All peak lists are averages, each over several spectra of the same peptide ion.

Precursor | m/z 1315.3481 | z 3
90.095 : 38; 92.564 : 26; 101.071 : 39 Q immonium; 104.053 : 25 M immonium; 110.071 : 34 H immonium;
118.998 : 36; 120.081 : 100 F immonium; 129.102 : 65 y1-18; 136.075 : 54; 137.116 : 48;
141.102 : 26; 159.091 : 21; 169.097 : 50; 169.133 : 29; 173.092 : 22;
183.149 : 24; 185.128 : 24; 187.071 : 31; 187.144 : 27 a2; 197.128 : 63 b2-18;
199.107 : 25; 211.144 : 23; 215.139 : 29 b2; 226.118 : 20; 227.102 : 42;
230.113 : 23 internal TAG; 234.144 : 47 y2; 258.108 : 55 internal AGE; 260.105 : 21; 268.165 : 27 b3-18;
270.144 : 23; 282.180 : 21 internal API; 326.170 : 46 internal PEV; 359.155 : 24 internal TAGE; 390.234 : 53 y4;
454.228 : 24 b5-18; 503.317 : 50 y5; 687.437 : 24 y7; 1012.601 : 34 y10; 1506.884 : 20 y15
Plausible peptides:
1. LTAGEMQGGCFTISSIGGLGTTHFAPIVNAPEVAILGVSK - low, 60%

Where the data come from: The sample was prepared from Escherichia coli. Ion dissociation was performed by HCD.